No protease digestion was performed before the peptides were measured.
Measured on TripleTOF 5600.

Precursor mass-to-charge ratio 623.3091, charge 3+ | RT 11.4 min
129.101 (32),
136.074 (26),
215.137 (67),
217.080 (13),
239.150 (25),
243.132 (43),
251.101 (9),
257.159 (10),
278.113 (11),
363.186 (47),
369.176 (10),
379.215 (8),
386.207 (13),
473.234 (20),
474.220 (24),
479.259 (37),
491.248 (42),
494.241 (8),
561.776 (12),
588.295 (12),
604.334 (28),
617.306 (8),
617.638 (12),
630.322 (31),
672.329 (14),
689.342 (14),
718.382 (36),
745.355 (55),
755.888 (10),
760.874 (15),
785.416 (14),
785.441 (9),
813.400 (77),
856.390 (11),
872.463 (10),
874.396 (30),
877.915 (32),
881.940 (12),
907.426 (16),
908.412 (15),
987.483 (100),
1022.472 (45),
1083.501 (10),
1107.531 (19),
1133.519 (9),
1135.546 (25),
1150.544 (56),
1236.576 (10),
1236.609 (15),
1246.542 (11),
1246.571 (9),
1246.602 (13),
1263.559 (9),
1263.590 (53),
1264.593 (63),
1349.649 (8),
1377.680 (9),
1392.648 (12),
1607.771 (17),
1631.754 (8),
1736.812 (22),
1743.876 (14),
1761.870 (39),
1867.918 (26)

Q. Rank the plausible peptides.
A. LEDGRTLSDYNIQKES
Estimated confidence: 0.99

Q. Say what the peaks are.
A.
136.074: imm. Y
215.137: a2
217.080: y2-H2O
243.132: b2
257.159: int. QK
278.113: int. YN
363.186: y3
386.207: int. QKE
473.234: y4-H2O
474.220: y4-NH3
491.248: y4
494.241: b9^2+
604.334: y5
617.306: p-H2O^3+
617.638: p-NH3^3+
672.329: b6
689.342: b12^2+
718.382: y6
755.888: y13^2+
785.416: b7
813.400: y14^2+
872.463: b8
877.915: y15^2+
881.940: b15^2+
987.483: b9
1083.501: y9
1133.519: b10-NH3
1150.544: b10
1236.609: a11
1246.571: b11-H2O
1264.593: b11
1377.680: b12
1607.771: y14-H2O
1736.812: y15-H2O
1867.918: p

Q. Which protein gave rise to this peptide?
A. Ubiquitin-ribosomal protein eL40 fusion protein (UBA52, P62987), residues 50 to 65 (not unique: other genes encoding it, 3).

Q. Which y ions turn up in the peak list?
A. y3, y4, y5, y6, y9, y13, y14 and y15.